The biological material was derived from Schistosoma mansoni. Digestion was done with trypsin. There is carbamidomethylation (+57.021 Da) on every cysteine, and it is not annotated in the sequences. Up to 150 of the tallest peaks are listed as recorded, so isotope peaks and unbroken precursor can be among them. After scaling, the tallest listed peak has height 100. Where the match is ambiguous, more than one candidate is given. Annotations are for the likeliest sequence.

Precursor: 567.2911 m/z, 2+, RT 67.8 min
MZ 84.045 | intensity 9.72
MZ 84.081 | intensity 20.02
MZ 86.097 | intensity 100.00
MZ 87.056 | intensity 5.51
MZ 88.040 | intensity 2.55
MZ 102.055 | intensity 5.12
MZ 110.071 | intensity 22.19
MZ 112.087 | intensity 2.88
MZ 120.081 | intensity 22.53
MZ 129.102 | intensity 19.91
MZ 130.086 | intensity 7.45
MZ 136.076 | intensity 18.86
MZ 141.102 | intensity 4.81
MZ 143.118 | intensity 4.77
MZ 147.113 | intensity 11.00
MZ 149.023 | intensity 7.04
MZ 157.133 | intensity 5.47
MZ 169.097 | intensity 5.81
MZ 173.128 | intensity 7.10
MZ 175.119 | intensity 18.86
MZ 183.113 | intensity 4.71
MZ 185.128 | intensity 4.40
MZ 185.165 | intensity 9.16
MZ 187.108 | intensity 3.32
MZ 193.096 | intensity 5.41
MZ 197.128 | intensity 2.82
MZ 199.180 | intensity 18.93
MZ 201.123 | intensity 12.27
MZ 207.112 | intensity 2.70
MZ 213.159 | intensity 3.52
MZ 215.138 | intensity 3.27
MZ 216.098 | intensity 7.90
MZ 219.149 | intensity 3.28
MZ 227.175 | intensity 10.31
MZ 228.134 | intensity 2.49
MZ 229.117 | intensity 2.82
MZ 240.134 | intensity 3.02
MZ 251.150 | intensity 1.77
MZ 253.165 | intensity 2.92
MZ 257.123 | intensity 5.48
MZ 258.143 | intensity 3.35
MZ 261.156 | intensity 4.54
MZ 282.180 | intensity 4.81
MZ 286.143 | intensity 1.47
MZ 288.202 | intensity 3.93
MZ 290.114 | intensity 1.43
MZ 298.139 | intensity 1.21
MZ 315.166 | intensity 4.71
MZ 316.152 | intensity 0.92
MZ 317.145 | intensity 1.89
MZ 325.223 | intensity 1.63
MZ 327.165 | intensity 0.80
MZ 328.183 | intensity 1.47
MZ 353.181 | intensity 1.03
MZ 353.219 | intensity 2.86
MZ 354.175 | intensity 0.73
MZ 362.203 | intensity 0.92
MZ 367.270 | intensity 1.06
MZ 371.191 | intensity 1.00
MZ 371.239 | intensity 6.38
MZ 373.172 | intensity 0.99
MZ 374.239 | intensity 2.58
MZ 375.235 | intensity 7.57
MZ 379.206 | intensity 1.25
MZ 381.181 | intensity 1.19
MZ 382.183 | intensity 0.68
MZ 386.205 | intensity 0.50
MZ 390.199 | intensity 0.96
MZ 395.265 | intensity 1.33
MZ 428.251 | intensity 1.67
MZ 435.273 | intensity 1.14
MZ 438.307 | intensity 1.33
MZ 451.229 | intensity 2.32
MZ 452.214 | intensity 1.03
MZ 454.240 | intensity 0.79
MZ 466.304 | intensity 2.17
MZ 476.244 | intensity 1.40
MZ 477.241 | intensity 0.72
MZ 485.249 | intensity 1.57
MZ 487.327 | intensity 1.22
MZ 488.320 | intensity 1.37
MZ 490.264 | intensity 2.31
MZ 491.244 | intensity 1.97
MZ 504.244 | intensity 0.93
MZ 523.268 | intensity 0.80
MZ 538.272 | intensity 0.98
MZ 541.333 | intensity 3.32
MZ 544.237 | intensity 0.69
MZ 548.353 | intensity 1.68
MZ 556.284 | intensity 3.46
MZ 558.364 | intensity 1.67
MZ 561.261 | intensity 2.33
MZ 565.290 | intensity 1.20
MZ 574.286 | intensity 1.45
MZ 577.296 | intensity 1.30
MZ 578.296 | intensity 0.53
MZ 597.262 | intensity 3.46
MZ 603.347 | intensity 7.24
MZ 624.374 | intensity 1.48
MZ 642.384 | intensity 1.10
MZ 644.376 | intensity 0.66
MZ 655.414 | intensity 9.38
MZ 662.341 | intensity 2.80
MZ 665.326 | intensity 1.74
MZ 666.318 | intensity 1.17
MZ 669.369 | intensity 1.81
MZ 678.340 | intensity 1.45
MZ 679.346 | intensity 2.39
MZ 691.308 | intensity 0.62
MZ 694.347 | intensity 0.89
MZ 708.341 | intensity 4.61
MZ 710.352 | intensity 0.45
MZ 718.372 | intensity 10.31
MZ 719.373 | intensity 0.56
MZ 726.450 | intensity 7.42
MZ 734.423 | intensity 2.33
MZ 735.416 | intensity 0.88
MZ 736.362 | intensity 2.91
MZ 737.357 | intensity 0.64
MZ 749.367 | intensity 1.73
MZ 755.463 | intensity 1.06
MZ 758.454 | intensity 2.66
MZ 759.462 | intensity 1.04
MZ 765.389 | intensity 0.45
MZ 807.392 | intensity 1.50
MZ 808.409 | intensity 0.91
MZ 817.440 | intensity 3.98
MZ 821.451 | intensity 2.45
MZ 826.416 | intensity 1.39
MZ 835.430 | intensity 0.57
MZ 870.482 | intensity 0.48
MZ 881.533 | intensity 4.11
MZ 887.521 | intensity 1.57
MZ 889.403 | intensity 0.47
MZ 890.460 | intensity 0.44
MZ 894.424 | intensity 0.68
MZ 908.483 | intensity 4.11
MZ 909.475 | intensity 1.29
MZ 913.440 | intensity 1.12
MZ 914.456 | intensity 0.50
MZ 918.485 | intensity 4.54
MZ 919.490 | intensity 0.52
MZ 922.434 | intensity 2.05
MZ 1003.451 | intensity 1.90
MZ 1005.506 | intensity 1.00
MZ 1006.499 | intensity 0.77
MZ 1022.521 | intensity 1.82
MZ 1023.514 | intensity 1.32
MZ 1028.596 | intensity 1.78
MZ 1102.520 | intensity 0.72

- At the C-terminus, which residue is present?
  That is arginine (R).

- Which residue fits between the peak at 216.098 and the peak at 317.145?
  With a residue mass of 101.048, threonine (T) matches the gap of 101.047.

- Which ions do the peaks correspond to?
  m/z 175.119: y1 +R
m/z 288.202: y2 +L
m/z 375.235: y3 +S
m/z 490.264: y4 +D
m/z 603.347: y5 +L
m/z 718.372: y6 +D
m/z 817.440: y7 +V
m/z 918.485: y8 +T
m/z 216.098: b2 +TN
m/z 317.145: b3 +T
m/z 298.139: int TVD-H2O
m/z 315.166: int NTV
m/z 316.152: int TVD
m/z 86.097: L/I immonium
m/z 87.056: N immonium
m/z 88.040: D immonium
m/z 112.087: R-NH3 immonium
m/z 719.373: y6 13C
m/z 919.490: y8 13C

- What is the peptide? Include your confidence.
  {"TNTVDLDSLR": "99%"}

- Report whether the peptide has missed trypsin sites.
  Missed sites: 0.